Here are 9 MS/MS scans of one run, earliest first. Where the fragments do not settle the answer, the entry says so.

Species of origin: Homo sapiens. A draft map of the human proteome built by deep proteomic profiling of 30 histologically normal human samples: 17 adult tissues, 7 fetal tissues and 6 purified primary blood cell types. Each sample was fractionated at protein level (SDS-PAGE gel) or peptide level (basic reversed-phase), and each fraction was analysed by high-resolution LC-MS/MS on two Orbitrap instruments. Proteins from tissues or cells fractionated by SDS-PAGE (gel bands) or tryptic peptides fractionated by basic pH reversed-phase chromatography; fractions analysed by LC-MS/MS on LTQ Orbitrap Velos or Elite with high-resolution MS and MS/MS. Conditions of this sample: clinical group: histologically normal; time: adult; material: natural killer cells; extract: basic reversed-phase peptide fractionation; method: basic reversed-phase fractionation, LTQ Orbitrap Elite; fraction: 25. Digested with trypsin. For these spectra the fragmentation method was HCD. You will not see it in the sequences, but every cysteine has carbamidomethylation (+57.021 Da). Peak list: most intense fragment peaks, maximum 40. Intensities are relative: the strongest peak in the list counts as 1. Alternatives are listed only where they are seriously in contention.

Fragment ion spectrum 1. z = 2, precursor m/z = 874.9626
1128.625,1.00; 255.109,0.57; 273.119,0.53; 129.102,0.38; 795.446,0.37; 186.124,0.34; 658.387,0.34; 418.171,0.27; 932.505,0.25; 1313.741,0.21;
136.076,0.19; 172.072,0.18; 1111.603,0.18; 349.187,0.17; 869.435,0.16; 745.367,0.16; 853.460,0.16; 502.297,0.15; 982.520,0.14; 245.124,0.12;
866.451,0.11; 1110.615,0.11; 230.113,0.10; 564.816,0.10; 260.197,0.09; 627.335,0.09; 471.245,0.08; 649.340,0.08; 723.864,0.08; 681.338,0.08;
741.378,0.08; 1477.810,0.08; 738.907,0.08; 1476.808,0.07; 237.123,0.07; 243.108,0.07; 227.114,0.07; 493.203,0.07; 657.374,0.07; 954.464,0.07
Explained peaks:
129.102 → y1-H2O
136.076 → Imm-Y
172.072 → b2
186.124 → GK internal
243.108 → NQ internal
245.124 → a3
255.109 → b3-H2O
260.197 → y2
273.119 → b3
349.187 → YGK internal
418.171 → b4-H2O
471.245 → PVHH internal
493.203 → b5
502.297 → y4
564.816 → y10++
627.335 → PVHHGV internal
657.374 → y12++
658.387 → y6
681.338 → b13++
738.907 → y13++
745.367 → b14++
795.446 → y7
866.451 → precursor-NH3++
932.505 → y8
1111.603 → y10-NH3
1128.625 → y10
1313.741 → y12
1476.808 → y13
1477.810 → y13 iso1
Top hit: (carb)-GATYGKPVHHGVNQLK
Probability correct: 99%
Lower-ranked matches: none close

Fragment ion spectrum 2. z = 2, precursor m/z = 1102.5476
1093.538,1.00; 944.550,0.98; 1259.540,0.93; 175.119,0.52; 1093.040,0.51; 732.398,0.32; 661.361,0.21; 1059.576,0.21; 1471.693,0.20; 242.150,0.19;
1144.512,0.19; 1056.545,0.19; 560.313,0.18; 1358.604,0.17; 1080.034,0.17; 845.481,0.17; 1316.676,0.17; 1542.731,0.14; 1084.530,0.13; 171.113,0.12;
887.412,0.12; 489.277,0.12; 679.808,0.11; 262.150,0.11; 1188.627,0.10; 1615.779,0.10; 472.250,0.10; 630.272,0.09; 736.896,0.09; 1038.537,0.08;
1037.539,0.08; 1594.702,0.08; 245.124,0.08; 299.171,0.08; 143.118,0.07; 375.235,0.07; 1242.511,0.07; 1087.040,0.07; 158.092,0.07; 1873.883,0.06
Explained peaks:
143.118 → a2
158.092 → y1-NH3
171.113 → b2
175.119 → y1
242.150 → b3
245.124 → y2-NH3
262.150 → y2
299.171 → ANL internal
375.235 → y3
472.250 → y4-NH3
489.277 → y4
560.313 → y5
630.272 → b12++
661.361 → y6
679.808 → b13++
732.398 → y7
736.896 → y13++
845.481 → y8
887.412 → b9
944.550 → y9
1059.576 → y10
1093.040 → precursor-H2O++
1093.538 → precursor-NH3++
1144.512 → b11
1188.627 → y11
1242.511 → b12-NH3
1259.540 → b12
1316.676 → y12
1358.604 → b13
1471.693 → b14
1542.731 → b15
1615.779 → y14-NH3
1873.883 → y17-NH3
Top hit: AVAAGNSCRQEDVIATANLSR picked at isotope +1
Probability correct: 90%
Lower-ranked matches: none close

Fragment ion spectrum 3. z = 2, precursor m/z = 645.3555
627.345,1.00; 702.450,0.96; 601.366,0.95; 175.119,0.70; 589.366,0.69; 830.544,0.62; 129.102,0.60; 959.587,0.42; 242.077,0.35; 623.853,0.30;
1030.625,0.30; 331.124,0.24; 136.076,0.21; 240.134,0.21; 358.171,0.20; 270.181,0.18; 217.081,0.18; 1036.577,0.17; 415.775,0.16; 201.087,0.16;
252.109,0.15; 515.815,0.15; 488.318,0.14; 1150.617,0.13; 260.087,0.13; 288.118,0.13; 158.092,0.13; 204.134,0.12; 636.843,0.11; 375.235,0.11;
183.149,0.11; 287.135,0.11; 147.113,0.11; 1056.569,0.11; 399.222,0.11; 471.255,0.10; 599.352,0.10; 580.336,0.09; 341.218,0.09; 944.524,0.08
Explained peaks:
158.092 → y1-NH3
175.119 → y1
201.087 → EA internal
242.077 → b2-H2O
260.087 → b2
331.124 → b3
375.235 → y3
415.775 → y7++
488.318 → y4
515.815 → y9++
580.336 → y10++
589.366 → y5
636.843 → precursor-NH3++
702.450 → y6
830.544 → y7
959.587 → y8
1030.625 → y9
Top hit: (carb)-SEAEKLTLVTR
Probability correct: 99%
Lower-ranked matches: none close

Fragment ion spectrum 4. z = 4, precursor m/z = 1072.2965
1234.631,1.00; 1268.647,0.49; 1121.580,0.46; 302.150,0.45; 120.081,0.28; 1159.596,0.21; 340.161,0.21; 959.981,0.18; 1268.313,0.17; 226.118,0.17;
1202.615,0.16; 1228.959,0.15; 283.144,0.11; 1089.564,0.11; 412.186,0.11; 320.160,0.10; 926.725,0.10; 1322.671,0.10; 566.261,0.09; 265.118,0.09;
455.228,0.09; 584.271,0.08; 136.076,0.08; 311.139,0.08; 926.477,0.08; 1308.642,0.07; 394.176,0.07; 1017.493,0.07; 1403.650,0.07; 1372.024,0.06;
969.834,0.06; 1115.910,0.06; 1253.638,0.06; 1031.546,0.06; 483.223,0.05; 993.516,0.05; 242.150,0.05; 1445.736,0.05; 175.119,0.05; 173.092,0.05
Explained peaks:
120.081 → Imm-F
136.076 → Imm-Y
173.092 → b2
175.119 → y1
226.118 → PQ internal
242.150 → QL internal
265.118 → YT internal
283.144 → FY-CO internal
302.150 → b3-H2O
311.139 → FY internal
320.160 → b3
340.161 → PQN internal
394.176 → TFY-H2O internal
412.186 → TFY internal
455.228 → a4
483.223 → b4
566.261 → b5-H2O
584.271 → b5
959.981 → y15++
969.834 → y24+++
993.516 → y25+++
1017.493 → y16++
1121.580 → y29+++
1159.596 → y30+++
1234.631 → y32+++
1253.638 → b23-NH3++
1268.313 → y33+++
1268.647 → y33+++ iso1
1322.671 → y34+++
1445.736 → y24-NH3++
Top hit: ATFYTPQNPSSLAPAPLRPLEDREQLYSTILSHQCQR picked at isotope +1
Probability correct: 85%
Lower-ranked matches: none close

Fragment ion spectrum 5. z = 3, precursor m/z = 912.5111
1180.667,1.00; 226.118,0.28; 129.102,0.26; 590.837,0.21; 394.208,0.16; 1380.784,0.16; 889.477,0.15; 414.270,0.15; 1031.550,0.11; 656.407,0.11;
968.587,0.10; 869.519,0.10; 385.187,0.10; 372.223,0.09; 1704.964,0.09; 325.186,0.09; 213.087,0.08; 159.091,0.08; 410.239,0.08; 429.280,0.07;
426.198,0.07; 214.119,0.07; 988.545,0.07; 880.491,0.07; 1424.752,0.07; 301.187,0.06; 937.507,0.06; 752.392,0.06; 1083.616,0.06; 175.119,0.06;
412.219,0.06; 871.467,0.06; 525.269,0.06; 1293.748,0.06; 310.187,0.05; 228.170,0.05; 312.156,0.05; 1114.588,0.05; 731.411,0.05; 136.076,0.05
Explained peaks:
129.102 → y1-H2O
213.087 → PD internal
214.119 → VN internal
226.118 → PQ internal
301.187 → y3
312.156 → PDV internal
325.186 → PQV internal
372.223 → b3
412.219 → PQVS internal
426.198 → PDVN internal
429.280 → y4
525.269 → PDVNV internal
590.837 → y11++
656.407 → y6
869.519 → y8
968.587 → y9
1031.550 → b10
1083.616 → y10
1180.667 → y11
1293.748 → y12
1380.784 → y13
1424.752 → b14-H2O
1704.964 → y16
Top hit: (carb)-VKTPSFGISAPQVSIPDVNVNLKGPK
Probability correct: 90%
Lower-ranked matches: none close

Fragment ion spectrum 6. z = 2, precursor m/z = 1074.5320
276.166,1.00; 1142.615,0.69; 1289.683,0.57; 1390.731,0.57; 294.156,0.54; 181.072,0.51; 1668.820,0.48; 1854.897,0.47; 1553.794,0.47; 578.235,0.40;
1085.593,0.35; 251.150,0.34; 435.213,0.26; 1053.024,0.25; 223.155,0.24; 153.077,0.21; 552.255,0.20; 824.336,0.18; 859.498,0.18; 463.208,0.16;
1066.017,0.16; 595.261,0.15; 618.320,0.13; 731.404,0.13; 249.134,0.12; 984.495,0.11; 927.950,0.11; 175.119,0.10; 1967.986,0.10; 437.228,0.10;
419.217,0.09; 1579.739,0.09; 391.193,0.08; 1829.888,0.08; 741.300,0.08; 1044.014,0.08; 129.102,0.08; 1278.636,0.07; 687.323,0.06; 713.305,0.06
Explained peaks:
153.077 → a1
175.119 → y1
181.072 → b1
276.166 → y2
294.156 → b2
391.193 → y3
595.261 → b4
618.320 → y5
731.404 → y6
859.498 → y7
927.950 → y15++
984.495 → y16++
1066.017 → precursor-NH3++
1085.593 → y9
1142.615 → y10
1289.683 → y11
1390.731 → y12
1553.794 → y13
1668.820 → y14
1854.897 → y15
1967.986 → y16
Top hit: (carb)-HLWDYTFGPEKLNIDTR
Probability correct: 99%
Lower-ranked matches: none close

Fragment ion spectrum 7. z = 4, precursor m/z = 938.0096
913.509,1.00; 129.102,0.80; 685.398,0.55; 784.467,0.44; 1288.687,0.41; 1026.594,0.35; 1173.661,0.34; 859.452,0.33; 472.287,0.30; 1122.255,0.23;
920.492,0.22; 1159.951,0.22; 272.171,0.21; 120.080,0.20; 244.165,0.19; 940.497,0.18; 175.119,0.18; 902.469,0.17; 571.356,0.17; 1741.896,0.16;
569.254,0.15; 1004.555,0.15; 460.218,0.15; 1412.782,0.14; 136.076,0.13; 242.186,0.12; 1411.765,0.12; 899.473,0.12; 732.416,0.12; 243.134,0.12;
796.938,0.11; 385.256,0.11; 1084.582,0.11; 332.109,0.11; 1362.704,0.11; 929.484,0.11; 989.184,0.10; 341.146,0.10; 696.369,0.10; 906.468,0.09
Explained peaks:
120.080 → Imm-F
175.119 → y1
242.186 → b2
243.134 → IE internal
272.171 → y2
341.146 → PEN internal
385.256 → y3
472.287 → y4
569.254 → PENLD internal
571.356 → y5
685.398 → y6
784.467 → y7
913.509 → y8
1026.594 → y9
1084.582 → b9
1173.661 → y10
1288.687 → y11
1741.896 → y15
Top hit: KIEEQLTLEKLHEWTKPENLDFIEVNVSLPR picked at isotope +1
Probability correct: 75%
Lower-ranked matches: KIEEQ(deam)LTLEKLHEWTKPENLDFIEVNVSLPR [15%]

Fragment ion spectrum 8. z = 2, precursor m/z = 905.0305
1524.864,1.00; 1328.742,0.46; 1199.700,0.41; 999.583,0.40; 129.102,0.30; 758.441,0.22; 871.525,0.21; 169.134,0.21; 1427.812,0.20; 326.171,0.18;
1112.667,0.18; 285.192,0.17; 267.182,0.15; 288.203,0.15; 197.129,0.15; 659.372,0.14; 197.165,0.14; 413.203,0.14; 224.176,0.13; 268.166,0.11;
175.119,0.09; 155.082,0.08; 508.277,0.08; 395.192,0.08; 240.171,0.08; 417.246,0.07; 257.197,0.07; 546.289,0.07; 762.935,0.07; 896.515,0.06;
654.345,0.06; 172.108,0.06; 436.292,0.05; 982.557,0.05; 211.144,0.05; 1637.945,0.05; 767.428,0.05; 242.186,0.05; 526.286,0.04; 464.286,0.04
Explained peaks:
169.134 → PV-CO internal
172.108 → b1
175.119 → y1
197.129 → PV internal
211.144 → LP internal
257.197 → a2
267.182 → b2-H2O
268.166 → b2-NH3
285.192 → b2
288.203 → y2
326.171 → PVE internal
413.203 → PVES internal
417.246 → y3
464.286 → b4-NH3
526.286 → PVESI internal
546.289 → y4
654.345 → PVESIQ internal
659.372 → y5
758.441 → y6
762.935 → y13++
871.525 → y7
896.515 → precursor-NH3++
982.557 → y8-NH3
999.583 → y8
1112.667 → y9
1199.700 → y10
1328.742 → y11
1427.812 → y12
1524.864 → y13
1637.945 → y14
Top hit: (carb)-KLPVESIQIVLEELR
Probability correct: 99%
Lower-ranked matches: none close

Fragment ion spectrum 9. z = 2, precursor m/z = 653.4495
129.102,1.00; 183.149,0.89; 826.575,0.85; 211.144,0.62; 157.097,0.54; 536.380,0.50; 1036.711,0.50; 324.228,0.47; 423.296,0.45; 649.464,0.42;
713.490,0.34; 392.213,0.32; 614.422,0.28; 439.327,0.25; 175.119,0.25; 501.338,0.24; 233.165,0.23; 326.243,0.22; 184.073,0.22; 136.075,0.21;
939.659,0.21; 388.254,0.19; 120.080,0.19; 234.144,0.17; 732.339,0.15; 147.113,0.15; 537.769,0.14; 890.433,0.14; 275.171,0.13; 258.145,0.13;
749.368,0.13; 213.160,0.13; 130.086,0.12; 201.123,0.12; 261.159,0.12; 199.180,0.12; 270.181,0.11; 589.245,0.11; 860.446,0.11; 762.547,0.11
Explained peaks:
129.102 → a1
130.086 → y1-NH3
147.113 → y1
157.097 → b1
183.149 → IP-CO internal
211.144 → IP internal
213.160 → IV internal
258.145 → y2-NH3
270.181 → b2
275.171 → y2
324.228 → IPI internal
326.243 → IIV internal
388.254 → y3
423.296 → PIIV internal
439.327 → IIVL internal
501.338 → y4
536.380 → PIIVL internal
614.422 → y5
649.464 → PIIVLL internal
713.490 → y6
826.575 → y7
939.659 → y8
1036.711 → y9
Top hit: (carb)-LIPIIVLLLQK
Probability correct: 99%
Lower-ranked matches: none close